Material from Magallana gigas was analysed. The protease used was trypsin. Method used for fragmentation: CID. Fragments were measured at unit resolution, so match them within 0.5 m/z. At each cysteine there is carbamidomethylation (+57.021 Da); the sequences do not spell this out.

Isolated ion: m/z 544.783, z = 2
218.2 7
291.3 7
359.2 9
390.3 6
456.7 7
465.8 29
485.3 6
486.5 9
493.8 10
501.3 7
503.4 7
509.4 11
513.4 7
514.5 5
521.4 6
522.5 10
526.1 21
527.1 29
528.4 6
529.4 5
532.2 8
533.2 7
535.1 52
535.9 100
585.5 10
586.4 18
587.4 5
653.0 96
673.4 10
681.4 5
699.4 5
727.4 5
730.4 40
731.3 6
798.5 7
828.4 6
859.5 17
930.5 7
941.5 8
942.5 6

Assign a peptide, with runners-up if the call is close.
ASAEGSPVVGSK, firm

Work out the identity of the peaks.
291.3 [y3]; 359.2 [b4]; 390.3 [y4]; 456.7 [y10-H2O++]; 465.8 [y10++]; 485.3 [b6-H2O]; 509.4 [y11++]; 535.9 [prec-H2O++]; 586.4 [y6]; 587.4 [y6 isotope]; 673.4 [y7]; 681.4 [b8-H2O]; 699.4 [b8]; 730.4 [y8]; 731.3 [y8 isotope]; 798.5 [b9]; 859.5 [y9]; 930.5 [y10]; 942.5 [b11]